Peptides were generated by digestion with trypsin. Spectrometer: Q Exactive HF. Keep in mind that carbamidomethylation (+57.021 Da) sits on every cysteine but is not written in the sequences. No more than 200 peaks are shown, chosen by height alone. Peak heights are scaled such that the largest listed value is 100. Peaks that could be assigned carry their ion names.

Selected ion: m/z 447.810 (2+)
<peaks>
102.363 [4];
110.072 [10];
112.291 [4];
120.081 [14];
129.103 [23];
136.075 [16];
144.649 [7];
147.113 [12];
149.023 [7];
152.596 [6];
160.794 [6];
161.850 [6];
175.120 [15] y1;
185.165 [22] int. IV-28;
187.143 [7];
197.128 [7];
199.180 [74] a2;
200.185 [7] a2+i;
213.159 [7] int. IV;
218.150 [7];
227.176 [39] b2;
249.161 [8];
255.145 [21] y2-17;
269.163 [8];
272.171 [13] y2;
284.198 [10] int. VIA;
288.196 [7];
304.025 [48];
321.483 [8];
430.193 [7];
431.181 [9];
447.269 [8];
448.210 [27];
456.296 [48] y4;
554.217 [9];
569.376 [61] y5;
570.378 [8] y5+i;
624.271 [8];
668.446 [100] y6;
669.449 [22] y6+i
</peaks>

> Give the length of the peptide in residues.
The peptide has 8 residues.

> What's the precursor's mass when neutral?
A neutral mass of 893.605 Da follows from (m/z − 1.00728) × 2.

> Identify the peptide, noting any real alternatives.
  LIVIALPR (confident)